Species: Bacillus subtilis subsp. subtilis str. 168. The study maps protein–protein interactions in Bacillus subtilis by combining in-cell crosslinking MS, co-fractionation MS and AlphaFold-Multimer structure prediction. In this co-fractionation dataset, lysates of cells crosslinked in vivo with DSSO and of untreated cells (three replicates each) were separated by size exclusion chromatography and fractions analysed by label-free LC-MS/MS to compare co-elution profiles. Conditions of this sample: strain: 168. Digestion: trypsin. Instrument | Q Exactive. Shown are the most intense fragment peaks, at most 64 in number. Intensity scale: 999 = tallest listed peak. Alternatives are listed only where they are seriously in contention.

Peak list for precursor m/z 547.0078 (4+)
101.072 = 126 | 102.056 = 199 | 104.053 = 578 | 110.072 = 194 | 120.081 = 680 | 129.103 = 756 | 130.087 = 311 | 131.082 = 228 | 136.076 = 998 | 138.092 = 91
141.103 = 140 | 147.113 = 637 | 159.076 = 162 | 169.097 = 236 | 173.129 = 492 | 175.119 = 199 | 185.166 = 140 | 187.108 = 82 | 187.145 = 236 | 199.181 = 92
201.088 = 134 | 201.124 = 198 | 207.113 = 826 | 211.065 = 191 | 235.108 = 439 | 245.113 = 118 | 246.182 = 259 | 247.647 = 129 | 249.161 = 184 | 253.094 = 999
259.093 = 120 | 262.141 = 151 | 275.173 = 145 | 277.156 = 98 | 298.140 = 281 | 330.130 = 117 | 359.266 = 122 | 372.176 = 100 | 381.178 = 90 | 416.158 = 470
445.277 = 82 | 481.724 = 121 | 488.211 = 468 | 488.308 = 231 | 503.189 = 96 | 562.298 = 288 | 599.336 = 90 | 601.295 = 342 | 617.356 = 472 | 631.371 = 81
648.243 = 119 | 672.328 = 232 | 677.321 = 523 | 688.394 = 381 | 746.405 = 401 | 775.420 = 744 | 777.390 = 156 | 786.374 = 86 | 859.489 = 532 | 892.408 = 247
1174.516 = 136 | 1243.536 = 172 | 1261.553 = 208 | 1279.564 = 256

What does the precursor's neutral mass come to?
Subtract 1.00728 from the m/z and multiply the result by 4: 2184.002 Da.

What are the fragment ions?
102.056 → imm(E)
104.053 → imm(M)
110.072 → imm(H)
129.103 → y1-H2O
130.087 → y1-NH3
131.082 → int SA-CO
136.076 → imm(Y)
141.103 → int PA-CO
147.113 → y1
159.076 → int SA
169.097 → int PA
201.088 → int AE
246.182 → y2
253.094 → b2
259.093 → int EE
298.140 → int PAE
330.130 → int AEE
359.266 → y3
372.176 → int EEL
416.158 → b3
481.724 → b8^2
488.308 → y4
503.189 → b4
599.336 → y5-H2O
617.356 → y5
648.243 → b5-H2O
688.394 → y6
775.420 → y7
1174.516 → b10-H2O
1261.553 → b11-H2O
1279.564 → b11

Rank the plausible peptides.
DHYSYKPAETSMSAEELVK
Est. probability: 99%

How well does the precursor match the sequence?
The error is -1.1 ppm relative to the theoretical m/z of 547.0084.

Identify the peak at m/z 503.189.
The peak at m/z 503.189 is assigned to b4, which represents the first 4 residues (DHYS), charge 1+.

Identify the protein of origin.
Uncharacterized protein YjoA (yjoA, O34334), residues 28 to 46.